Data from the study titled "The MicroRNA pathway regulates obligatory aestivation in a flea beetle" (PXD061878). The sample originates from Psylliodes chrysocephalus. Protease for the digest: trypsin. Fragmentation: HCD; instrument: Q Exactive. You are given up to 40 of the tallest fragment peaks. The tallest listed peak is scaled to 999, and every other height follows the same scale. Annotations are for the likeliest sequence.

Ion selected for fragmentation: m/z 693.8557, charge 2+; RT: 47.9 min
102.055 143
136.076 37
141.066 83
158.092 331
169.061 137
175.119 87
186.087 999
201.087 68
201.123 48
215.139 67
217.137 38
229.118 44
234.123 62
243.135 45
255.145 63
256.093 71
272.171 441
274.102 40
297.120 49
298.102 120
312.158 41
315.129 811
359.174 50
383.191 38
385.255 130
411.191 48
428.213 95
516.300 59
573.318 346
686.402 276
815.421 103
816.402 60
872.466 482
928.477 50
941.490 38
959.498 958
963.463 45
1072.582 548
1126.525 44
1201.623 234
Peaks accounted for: y_1 +R = 175.12, y_2 +P = 272.17, y_3 +I = 385.26, y_4 +M = 516.30, y_5 +G = 573.32, y_6 +L = 686.40, y_8 +GE = 872.47, y_9 +S = 959.50, y_10 +L = 1072.58, y_11 +E = 1201.62, b_2 +NA = 186.09, b_3 +E = 315.13, b_4 +L = 428.21, y_2-NH3 = 255.15, y_9-H2O = 941.49, b_2-NH3 = 169.06, b_3-H2O = 297.12, b_3-NH3 = 298.10, b_4-NH3 = 411.19, a_2 = 158.09, AE internal = 201.09, LS internal = 201.12, EL-CO internal = 215.14, EL internal = 243.14, SGE-H2O internal = 256.09, SGE internal = 274.10, imm(E) = 102.06
Peptide: NAELSGELGMIPR (confidence 99%)
Elemental formula: C58H99N17O20S
Theoretical neutral mass: 1385.6973 Da
Explained intensity: 91%
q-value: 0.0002
Protein's organism: Psylliodes chrysocephalus
Neutral mass: 1385.697 Da
Order not shown by the fragments: N1-A2, G6-E7